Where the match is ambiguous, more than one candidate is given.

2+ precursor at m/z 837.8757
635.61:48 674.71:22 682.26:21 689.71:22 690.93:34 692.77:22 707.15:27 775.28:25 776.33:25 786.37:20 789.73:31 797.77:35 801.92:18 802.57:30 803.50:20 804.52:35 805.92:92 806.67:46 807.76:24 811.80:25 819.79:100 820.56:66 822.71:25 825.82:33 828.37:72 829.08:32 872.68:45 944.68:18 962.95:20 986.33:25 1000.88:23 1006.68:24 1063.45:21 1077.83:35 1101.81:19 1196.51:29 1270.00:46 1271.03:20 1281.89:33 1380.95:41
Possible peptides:
1. FM[Oxidation]VGM[Oxidation]ASDDSSLLNR [90%]
Monoisotopic mass: 1673.7389 Da
Intensity explained: 18%
Cleavages seen: 6 of 14
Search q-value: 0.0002
Protein: Peroxin/Ferlin domain-containing protein (SELMODRAFT_447723, D8T1T1)
Protein positions: 1614-1628
Organism: Selaginella moellendorffii
Observed mass: 1673.737 Da
Residues the ladder does not order: F1-M2, G4-M5, S7-D8, S10-R15
Matched peaks: 689.71: y6, 804.52: y7, 1006.68: y9, 1077.83: y10, 1281.89: y12, 1380.95: y13, 682.26: y13-18(2+), 829.08: p-18(2+)

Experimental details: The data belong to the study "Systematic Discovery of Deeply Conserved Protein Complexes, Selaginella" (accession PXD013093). Sample: Selaginella moellendorffii. The sample: run type: fraction series; material: green tissue; extract: native protein extract, size exclusion chromatography; fraction: SEC fraction 05. For digestion, trypsin was used. Run on Orbitrap Fusion Lumos. Fragments were measured at unit resolution, so match them within 0.5 m/z.